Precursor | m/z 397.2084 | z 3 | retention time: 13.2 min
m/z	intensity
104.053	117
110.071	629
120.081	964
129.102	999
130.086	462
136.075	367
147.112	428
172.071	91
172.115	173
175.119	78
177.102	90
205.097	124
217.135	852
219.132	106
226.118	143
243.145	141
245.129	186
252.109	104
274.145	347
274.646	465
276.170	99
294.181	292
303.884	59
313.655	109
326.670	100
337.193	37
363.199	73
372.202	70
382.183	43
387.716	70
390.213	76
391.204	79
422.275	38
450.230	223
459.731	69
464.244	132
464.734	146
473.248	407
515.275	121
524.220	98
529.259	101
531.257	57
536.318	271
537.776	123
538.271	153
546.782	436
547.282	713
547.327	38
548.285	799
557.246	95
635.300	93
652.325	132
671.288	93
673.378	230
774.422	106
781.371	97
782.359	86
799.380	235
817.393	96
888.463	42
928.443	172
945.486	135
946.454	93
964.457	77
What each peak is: imm H = 110.071, imm F = 120.081, y1-H2O = 129.102, y1-NH3 = 130.086, y1 = 147.112, GN internal = 172.071, FG-CO internal = 177.102, FG internal = 205.097, a2 = 217.135, NK internal = 243.145, b2 = 245.129, HN internal = 252.109, y2-H2O = 276.170, y2 = 294.181, y5²⁺ = 337.193, y6²⁺ = 387.716, NKF internal = 390.213, prec-H2O³⁺ = 391.204, y3 = 422.275, y8-H2O²⁺ = 464.244, y8-NH3²⁺ = 464.734, y8²⁺ = 473.248, y4 = 536.318, y9-H2O²⁺ = 537.776, y9-NH3²⁺ = 538.271, y9²⁺ = 546.782, y5 = 673.378, y6 = 774.422, y7 = 888.463, y8 = 945.486
Top hit: PFGNTHNKFK
ID confidence: 0.99
Modified residues: none | Molecular formula: C55H80N16O14 | Theoretical neutral mass: 1188.6040 Da | Error: -0.5 ppm | Matched intensity: 58% | Bond coverage: 9 of 9 | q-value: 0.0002 | Organism: Homo sapiens | Measured neutral mass: 1188.603 Da | Order not shown by the fragments: none

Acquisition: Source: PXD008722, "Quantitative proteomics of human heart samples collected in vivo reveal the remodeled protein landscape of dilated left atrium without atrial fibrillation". Sample organism: Homo sapiens. Sample conditions: material: right atrium biopsy; clinical group: mitral valve regurgitation; fraction: 9. Proteins were cut into peptides with trypsin. The mass spectrometer used was Q Exactive, with HCD as the fragmentation method.